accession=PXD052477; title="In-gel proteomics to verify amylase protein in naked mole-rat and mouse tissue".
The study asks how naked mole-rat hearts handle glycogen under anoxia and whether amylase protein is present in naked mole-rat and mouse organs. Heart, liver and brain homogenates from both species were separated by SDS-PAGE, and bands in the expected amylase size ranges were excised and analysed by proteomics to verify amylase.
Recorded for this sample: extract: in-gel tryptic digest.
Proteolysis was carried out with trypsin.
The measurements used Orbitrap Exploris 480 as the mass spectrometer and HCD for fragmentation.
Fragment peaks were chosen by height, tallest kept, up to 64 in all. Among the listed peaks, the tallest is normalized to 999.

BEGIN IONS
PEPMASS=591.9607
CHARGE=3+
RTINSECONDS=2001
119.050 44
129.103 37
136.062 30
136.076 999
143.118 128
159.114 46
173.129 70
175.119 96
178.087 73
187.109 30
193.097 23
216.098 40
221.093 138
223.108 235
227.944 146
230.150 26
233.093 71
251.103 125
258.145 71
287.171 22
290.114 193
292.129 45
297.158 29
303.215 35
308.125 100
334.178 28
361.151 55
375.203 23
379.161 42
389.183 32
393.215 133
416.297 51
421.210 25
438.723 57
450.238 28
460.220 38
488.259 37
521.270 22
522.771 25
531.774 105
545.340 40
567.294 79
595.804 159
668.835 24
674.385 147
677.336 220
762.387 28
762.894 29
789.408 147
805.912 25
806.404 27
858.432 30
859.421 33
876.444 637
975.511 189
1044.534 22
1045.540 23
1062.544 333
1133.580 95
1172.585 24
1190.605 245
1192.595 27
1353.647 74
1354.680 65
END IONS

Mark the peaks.
136.08 = immonium Y, 876.44 = y7, 1062.54 = y9, 1190.61 = y11, 223.11 = a2, 677.34 = y12++, 290.11 = b3-H2O, 975.51 = y8, 595.80 = y11++, 674.39 = y5, 789.41 = y6, 221.09 = int(YG), 393.22 = a4, 251.10 = b2, 531.77 = y9++, 308.13 = b3, 175.12 = y1, 1133.58 = y10, 567.29 = y10++, 258.15 = int(SGI), 233.09 = b2-H2O, 438.72 = y7++, 416.30 = y3, 159.11 = int(SV-CO), 292.13 = int(YGA), 379.16 = int(YGAS), 545.34 = y4, 216.10 = int(GAS), 488.26 = y8++, 303.22 = y2, 859.42 = y7-NH3, 858.43 = y7-H2O, 187.11 = int(SV), 762.89 = y14++ M+1, 762.39 = y14++, 334.18 = int(GIY), 522.77 = y9-H2O++, 421.21 = b4, 805.91 = y15++, 1172.59 = y11-H2O, 1045.54 = y9-H2O M+1, 193.10 = int(YG-CO), 1044.53 = y9-H2O

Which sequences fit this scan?
YSGIYGASVSDEELKR
ID confidence: 0.99

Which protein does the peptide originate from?
MICOS complex subunit MIC19 isoform X1 (Chchd3, A0AAX6RCU5, Heterocephalus glaber), residues 49 to 64 (other genes whose proteins hold it: 1).

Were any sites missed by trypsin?
Missed sites: 1, after K15.

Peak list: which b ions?
b2, b3 and b4.

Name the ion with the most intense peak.
m/z 136.076 represents immonium Y, namely the immonium ion of tyrosine.